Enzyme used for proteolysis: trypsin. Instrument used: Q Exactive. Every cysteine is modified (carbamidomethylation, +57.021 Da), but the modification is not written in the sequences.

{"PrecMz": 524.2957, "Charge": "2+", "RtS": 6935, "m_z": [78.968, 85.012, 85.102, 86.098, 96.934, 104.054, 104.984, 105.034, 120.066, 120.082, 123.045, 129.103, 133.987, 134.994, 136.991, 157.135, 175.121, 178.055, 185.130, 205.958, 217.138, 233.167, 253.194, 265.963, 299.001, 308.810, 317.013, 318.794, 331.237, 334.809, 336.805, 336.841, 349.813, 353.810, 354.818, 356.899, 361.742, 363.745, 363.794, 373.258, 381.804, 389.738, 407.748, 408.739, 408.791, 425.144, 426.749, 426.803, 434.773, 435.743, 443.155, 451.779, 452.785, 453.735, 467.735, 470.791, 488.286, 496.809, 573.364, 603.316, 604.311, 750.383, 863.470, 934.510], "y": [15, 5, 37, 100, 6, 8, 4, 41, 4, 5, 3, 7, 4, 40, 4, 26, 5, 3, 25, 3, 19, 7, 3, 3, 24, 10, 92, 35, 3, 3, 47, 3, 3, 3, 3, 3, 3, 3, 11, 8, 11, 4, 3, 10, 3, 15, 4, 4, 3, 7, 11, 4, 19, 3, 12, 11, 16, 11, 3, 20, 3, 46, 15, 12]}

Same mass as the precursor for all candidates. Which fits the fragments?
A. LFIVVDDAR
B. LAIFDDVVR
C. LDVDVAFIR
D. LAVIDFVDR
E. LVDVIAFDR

The peptide is LAIFDDVVR (B).

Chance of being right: 99%
Peaks accounted for:
y1: 175.121
y3: 373.258
y4: 488.286
y5: 603.316
y6: 750.383
y7: 863.470
y8: 934.510
b2: 185.130
a2: 157.135
imm. L/I: 86.098
imm. F: 120.082